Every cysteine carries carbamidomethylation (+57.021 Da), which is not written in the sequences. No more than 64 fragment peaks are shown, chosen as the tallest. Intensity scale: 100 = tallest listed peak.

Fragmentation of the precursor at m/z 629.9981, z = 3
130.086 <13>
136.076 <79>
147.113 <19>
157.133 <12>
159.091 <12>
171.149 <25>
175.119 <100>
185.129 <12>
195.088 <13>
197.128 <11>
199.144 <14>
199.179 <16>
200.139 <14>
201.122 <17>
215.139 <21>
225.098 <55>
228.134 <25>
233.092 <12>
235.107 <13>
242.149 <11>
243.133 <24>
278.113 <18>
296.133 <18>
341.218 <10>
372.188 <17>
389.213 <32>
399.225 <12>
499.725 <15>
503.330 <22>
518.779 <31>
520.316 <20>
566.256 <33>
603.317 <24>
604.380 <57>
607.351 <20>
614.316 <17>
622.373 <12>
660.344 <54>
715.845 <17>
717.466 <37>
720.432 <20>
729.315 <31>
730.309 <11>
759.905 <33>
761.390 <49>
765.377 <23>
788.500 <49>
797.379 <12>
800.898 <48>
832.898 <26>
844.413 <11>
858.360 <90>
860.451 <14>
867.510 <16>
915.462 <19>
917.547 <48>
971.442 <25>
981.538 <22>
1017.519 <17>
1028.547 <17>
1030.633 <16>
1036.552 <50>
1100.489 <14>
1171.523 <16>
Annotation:
m/z 136.076: imm. Y
m/z 175.119: y1
m/z 195.088: b2
m/z 200.139: y3-NH3(2+)
m/z 503.330: y4
m/z 566.256: b5
m/z 604.380: y5
m/z 717.466: y6
m/z 729.315: b6
m/z 788.500: y7
m/z 858.360: b7
m/z 917.547: y8
m/z 971.442: b8
m/z 1030.633: y9
m/z 1100.489: b9
m/z 1171.523: b10
Call: HGLEEYEIEALTSLKR
Probability correct: 99%
Modified residues: none
Calculated mass: 1886.9738 Da
Share of listed intensity explained: 39%
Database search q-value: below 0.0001
Observed mass: 1886.972 Da

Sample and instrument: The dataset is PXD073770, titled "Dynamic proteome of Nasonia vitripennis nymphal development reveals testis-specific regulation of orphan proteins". The sample was taken from Nasonia vitripennis. Digestion protease: trypsin. Instrument: Q Exactive HF.